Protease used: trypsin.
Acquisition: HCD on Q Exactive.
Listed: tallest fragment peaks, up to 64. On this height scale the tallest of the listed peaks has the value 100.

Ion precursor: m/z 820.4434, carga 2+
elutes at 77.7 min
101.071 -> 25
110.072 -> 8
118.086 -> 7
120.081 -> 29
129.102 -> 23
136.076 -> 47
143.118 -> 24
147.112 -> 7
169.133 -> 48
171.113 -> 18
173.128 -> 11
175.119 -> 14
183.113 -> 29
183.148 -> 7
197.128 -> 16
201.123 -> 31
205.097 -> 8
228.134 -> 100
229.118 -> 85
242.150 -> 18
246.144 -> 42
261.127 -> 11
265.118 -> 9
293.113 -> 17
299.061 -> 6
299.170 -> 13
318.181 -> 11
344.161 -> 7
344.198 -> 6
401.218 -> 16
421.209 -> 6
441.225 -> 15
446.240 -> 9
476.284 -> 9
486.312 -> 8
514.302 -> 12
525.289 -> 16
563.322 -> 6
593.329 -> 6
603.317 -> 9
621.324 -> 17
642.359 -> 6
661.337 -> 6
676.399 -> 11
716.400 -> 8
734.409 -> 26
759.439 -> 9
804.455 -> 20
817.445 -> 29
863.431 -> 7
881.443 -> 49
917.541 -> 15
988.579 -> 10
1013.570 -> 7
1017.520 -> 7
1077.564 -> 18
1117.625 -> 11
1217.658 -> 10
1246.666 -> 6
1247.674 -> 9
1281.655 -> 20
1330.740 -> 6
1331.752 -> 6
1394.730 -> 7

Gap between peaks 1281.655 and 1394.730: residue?
Delta = 113.075; match: leucine or isoleucine (L/I) (residue mass 113.084).

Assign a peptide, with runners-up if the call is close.
KYETVIM[+15.9949]PVFGIQV (99%)

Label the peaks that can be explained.
| m/z | ion |
|---|---|
| 101.071 | imm. Q |
| 118.086 | y1 |
| 120.081 | imm. F |
| 136.076 | imm. Y |
| 228.134 | y2-H2O |
| 229.118 | y2-NH3 |
| 246.144 | y2 |
| 299.170 | internal GIQ |
| 318.181 | internal FGI |
| 344.161 | internal M[+15.9949]PV |
| 344.198 | internal PVF |
| 401.218 | internal PVFG |
| 421.209 | b3 |
| 441.225 | b7^2 |
| 446.240 | internal FGIQ |
| 514.302 | internal PVFGI |
| 563.322 | y5 |
| 593.329 | a5 |
| 603.317 | b5-H2O |
| 621.324 | b5 |
| 642.359 | internal PVFGIQ |
| 716.400 | b6-H2O |
| 734.409 | b6 |
| 759.439 | y7 |
| 817.445 | b7-CH4SO |
| 863.431 | b7-H2O |
| 881.443 | b7 |
| 1013.570 | b9-CH4SO |
| 1077.564 | b9 |
| 1217.658 | b11-CH4SO |
| 1281.655 | b11 |
| 1330.740 | b12-CH4SO |
| 1331.752 | b12-CH4SO 13C |
| 1394.730 | b12 |

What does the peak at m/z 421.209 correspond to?
At m/z 421.209 the ion is b3, which denotes the first 3 residues (KYE), charge 1+.

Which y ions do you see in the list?
y1, y2, y5 and y7.